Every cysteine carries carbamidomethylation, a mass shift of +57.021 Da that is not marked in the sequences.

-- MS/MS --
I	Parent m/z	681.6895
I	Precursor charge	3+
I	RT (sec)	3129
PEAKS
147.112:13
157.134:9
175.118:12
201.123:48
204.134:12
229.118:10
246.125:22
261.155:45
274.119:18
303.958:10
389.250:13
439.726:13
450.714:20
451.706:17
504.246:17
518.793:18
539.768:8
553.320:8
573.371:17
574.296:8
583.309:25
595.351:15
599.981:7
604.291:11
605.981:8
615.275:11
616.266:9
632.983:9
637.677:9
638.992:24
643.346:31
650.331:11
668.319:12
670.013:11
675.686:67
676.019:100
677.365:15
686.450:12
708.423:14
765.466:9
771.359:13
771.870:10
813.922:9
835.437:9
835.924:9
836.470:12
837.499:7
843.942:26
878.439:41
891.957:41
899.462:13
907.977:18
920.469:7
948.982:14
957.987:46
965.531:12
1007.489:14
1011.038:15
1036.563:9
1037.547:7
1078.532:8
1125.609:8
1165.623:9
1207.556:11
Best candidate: DLQHRLDEAEQLALKGGK, carrying a sodium ion in place of a proton (+21.982 Da) at an undetermined site (prob. 45%) / DLQHRLDEAEQIALKGGK and a sodium ion in place of a proton (+21.982 Da), position not fixed by the fragments (prob. 45%)
Ion assignments, assuming the first: 147.11 y1+ | 201.12 a2+ | 204.13 y2+ | 229.12 b2+ | 261.16 y3+ | 389.25 y4+ | 439.73 b7++ | 504.25 b8++ | 518.79 y10++ | 539.77 b9++ | 573.37 y6+ | 574.30 y11-H2O++ | 583.31 y11++ | 615.28 b10++ | 643.35 y17+++ | 650.33 b5+ | 675.69 p-H2O+++ | 676.02 p-NH3+++ | 686.45 y7+ | 771.36 b13++ | 835.44 y15-NH3++ | 843.94 y15++ | 878.44 b7+ | 891.96 b15++ | 899.46 y16-NH3++ | 907.98 y16++ | 920.47 b16++ | 948.98 b17++ | 965.53 y9+ | 1007.49 b8+ | 1036.56 y10+ | 1078.53 b9+ | 1165.62 y11+

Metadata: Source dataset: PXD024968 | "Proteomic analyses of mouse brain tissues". Species: Mus musculus. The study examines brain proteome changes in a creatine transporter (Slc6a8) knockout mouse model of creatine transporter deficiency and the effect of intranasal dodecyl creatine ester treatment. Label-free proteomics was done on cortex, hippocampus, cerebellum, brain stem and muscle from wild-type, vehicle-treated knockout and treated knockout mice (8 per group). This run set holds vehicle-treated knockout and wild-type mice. The proteins were cleaved with trypsin. Fragmentation: HCD; instrument: Q Exactive HF.